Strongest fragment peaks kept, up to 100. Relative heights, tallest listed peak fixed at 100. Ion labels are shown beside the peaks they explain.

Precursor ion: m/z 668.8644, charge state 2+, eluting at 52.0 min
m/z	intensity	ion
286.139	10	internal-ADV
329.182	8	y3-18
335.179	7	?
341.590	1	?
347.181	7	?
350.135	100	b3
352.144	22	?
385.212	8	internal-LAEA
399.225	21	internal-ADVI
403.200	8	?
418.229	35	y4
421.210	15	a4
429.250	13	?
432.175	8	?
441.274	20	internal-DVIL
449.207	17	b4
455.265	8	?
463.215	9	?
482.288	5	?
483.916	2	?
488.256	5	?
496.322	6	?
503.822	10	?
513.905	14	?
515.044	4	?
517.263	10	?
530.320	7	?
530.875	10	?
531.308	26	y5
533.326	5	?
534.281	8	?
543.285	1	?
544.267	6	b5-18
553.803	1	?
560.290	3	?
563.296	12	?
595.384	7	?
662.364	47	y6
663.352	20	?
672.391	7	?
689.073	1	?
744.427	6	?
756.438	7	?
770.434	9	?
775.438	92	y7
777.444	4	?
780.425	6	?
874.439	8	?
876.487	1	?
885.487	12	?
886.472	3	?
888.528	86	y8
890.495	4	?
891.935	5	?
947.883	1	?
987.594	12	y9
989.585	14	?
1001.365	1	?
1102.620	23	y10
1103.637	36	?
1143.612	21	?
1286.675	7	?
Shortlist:
  YADVILMLAEAK, confident
Calculated mass: 1335.7108 Da
Precursor mass error: +2.6 ppm
Matched intensity: 59%

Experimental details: Material from Flavobacterium johnsoniae was analysed. The digesting enzyme was trypsin. The instrument in this experiment was timsTOF Pro.